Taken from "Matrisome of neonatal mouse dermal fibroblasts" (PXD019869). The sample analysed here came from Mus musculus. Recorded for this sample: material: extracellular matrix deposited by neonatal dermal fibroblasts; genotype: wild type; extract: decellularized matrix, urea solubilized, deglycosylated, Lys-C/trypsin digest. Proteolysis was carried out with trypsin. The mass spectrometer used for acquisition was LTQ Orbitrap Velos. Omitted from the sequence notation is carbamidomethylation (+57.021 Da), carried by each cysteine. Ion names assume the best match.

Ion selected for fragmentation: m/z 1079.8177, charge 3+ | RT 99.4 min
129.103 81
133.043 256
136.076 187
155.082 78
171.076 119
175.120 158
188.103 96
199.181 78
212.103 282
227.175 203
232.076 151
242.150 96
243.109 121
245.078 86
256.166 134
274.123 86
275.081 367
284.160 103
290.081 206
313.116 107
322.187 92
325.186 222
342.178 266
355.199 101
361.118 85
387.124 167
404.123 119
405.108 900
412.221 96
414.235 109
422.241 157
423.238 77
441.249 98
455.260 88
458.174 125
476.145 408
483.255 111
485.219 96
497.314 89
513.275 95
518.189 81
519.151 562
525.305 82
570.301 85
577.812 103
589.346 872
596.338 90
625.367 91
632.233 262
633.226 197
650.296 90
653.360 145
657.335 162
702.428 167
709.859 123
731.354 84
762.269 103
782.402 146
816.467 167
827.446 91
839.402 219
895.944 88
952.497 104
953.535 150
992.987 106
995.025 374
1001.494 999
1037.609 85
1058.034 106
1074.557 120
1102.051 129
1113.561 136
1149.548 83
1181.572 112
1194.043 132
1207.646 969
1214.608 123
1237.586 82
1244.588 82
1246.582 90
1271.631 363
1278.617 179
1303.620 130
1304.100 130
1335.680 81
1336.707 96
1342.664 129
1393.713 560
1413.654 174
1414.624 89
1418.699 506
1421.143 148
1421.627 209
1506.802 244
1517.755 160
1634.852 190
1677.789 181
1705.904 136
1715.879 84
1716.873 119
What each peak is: y1 +R 175.120 | y2 +F 322.187 | y5 +PGL 589.346 | y6 +L 702.428 | y7 +N 816.467 | y8 +H 953.535 | y9 +C 1113.561 | y10 +T 1214.608 | y11 +G 1271.631 | y12 +F 1418.699 | y12^2 709.859 | y13 +V 1517.755 | y14 +C 1677.789 | y14^2 839.402 | y15^2 +I 895.944 | y17^2 +PN 1001.494 | y18^2 +L 1058.034 | y20^2 +CS 1181.572 | b2 +[+43.0058]-AC 275.081 | b3 +E 404.123 | b4 +D 519.151 | b5 +I 632.233 | y17-NH3^2 992.987 | int(LPN) 325.186 | int(CED) 405.108 | int(SLPN) 412.221 | int(PNIC) 485.219 | int(CEDI) 518.189 | int(PNICVF) 731.354 | Imm-C(cam) 133.043
Leading candidate: [+43.0058]-ACEDIDECSLPNICVFGTCHNLPGLFR
Assignment confidence: high
Alternatives: none found
PTMs: carbamylation on the N-terminus; Chemical formula: C136H209N39O45S4; Monoisotopic mass: 3236.4148 Da; Error: +5.1 ppm; Bonds covered: 20 of 26; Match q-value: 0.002; Source protein: Fibrillin-1 (Fbn1, Q61554); Location: 1445-1471; Taxon: Mus musculus; Precursor neutral mass: 3236.431 Da; Order not fixed by the main ion series: A1-C2, D6-E7, C8-S9, P11-N12, P23-L25